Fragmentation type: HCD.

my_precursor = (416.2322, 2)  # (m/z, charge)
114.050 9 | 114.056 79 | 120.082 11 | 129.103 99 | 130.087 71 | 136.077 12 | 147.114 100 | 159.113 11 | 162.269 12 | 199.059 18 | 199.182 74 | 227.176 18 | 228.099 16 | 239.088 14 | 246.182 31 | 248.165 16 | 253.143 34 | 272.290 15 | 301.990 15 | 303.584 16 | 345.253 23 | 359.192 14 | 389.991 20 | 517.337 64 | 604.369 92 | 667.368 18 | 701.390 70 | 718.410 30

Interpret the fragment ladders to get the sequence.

Precursor m/z 416.2322 at 2+ works out to 830.450 Da neutral mass.

y series, C-terminal residue first, counted from water plus a proton (19.018):
y1 147.114: +128.096 = K
y2 246.182: +99.068 = V
y3 345.253: +99.071 = V
y5 517.337: +172.084 = a gap that fits A + T (order open)
y6 604.369: +87.032 = S
y7 718.410: +114.041 = N
Gap from the last y ion to MH+: 113.05 = A with the terminal +42.01

Beginning at a proton (1.007), read the b ions from the N-terminus:
b1 114.056: +113.049 = A with the terminal +42.01
b2 228.099: +114.043 = N

Partial sequence: [Acetyl]-ANS[172.084]VVK.

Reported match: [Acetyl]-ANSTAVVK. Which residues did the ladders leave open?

Gap 172.084 -> TA (172.085)
The peptide's calculated mass is 830.450 Da.

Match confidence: very high
Peak annotations:
ion	m/z
b1	114.056
y1-H2O	129.103
y1-NH3	130.087
y1	147.114
b2	228.099
y2	246.182
y3	345.253
STAV internal	359.192
y5	517.337
y6	604.369
y7-NH3	701.390
y7	718.410